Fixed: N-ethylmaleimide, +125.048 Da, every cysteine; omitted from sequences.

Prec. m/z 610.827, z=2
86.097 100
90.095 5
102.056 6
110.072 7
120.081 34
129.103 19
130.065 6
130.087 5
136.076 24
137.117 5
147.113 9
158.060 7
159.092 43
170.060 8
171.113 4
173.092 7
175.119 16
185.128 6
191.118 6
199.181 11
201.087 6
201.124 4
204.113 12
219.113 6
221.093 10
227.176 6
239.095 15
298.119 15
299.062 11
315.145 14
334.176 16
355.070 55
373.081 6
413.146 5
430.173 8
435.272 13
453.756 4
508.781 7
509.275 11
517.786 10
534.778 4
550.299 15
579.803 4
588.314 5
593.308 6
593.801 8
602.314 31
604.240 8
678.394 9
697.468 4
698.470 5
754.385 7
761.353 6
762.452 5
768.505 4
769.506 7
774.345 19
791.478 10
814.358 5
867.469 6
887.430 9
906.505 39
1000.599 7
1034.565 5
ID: WQDLKDLFR (99%)
Molecular formula: C57H85N15O15
Share of listed intensity explained: 49%
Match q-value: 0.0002
Protein match: FI21236p1 (rump, Q9VHC7)
Fragment annotation: 86.10 (immonium L/I); 120.08 (immonium F); 159.09 (immonium W); 175.12 (y1); 298.12 (b2-NH3); 315.15 (b2); 413.15 (b3-NH3); 430.17 (b3); 435.27 (y3); 453.76 (y7²⁺); 508.78 (y8-H2O²⁺); 509.28 (y8-NH3²⁺); 517.79 (y8²⁺); 550.30 (y4); 602.31 (parent-NH3²⁺); 678.39 (y5); 791.48 (y6); 906.51 (y7); 1034.57 (y8)

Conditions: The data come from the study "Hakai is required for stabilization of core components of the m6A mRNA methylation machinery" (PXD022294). Sample: Drosophila melanogaster. Conditions of this sample: strain: S2R+; material: cells; silac mix: Hakai knockdown (heavy) vs lacZ control knockdown (light), forward. Proteins were subjected to digestion with trypsin. Fragmentation: HCD; instrument: Q Exactive Plus.